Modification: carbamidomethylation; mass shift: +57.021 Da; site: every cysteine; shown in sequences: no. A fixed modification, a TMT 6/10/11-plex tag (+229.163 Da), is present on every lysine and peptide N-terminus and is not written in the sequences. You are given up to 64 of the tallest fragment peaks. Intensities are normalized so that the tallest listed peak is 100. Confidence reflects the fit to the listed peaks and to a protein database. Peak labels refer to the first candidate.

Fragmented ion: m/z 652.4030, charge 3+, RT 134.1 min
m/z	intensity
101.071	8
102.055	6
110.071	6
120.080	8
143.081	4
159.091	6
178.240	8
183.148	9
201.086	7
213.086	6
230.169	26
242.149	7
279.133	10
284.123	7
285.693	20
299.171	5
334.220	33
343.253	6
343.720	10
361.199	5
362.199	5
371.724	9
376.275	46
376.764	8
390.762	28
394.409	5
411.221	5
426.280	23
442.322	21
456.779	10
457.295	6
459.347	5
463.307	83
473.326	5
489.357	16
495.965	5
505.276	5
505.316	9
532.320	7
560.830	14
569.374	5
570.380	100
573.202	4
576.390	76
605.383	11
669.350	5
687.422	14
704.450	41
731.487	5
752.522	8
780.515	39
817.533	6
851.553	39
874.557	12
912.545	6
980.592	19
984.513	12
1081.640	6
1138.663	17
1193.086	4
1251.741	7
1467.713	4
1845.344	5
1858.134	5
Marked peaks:
- 101.071: Q immonium
- 102.055: E immonium
- 201.086: internal AE
- 230.169: whole tag
- 242.149: internal LQ
- 299.171: internal GLQ
- 343.253: b1
- 343.720: y4-H2O++
- 376.275: y1
- 411.221: internal PLAE
- 442.322: b2
- 463.307: y2
- 570.380: b3
- 576.390: y3
- 687.422: y4-NH3
- 704.450: y4
- 752.522: a5
- 780.515: b5
- 817.533: y5
- 851.553: b6
- 874.557: y6
- 980.592: b7
- 1081.640: b8
- 1138.663: b9
- 1251.741: b10
First choice: IVQPLAETGLQLSK (0.99)
Modified residues: only the fixed ones
Formula: C83[13C]8H157N19[15N]2O25
Bonds covered: 12 of 13
Protein match: Acyl-CoA dehydrogenase family member 11 (ACAD11, A0ABI8A4X9)
Organism: Felis catus
Neutral mass: 1954.187 Da
Order not shown by the fragments: P4-L5

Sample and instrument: The origin of the sample is Felis catus. Experimental condition: material: kidney cortex. For digestion, trypsin was used. MS/MS acquired on Orbitrap Fusion Lumos.